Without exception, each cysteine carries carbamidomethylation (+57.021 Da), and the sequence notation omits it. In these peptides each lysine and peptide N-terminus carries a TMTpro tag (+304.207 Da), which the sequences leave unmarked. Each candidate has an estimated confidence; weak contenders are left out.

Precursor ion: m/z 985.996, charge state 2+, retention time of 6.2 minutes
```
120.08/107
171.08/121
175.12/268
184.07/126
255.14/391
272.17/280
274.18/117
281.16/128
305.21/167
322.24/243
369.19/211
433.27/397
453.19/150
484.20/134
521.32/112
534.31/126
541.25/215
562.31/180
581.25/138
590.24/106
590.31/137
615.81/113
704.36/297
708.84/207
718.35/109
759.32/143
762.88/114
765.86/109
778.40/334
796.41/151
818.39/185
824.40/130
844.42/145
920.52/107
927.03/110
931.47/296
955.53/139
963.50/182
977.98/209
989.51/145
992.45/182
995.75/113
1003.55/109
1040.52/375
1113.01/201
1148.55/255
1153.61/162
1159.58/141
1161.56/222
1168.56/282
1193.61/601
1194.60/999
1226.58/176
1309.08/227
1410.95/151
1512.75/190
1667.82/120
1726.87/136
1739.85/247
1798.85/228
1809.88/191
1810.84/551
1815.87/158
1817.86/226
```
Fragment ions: 120.08 (imm. F), 175.12 (y1), 255.14 (y2-NH3), 272.17 (y2), 305.21 (whole tag), 369.19 (y3-NH3), 433.27 (b1), 534.31 (a2), 562.31 (b2), 590.31 (y5), 704.36 (y6), 778.40 (b4), 818.39 (y7), 931.47 (y8), 1040.52 (b6), 1153.61 (b7), 1193.61 (y10)
Proposed sequence: QETDYVLNNGFNPR
How sure: confident
Modifications: only the fixed ones; Molecular formula: C80[13C]7H132N22[15N]2O28; Monoisotopic mass: 1969.9818 Da; Share of listed intensity explained: 34%; Backbone bonds with an ion: 9 of 13; Observed mass: 1969.977 Da; Residues whose order the peaks leave open: T3-D4, Y5-V6, G10-N12

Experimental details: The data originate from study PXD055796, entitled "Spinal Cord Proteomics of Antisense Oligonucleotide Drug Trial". This one is from Homo sapiens. Protease: trypsin. The mass spectrometer used was Orbitrap Astral, with HCD as the fragmentation method.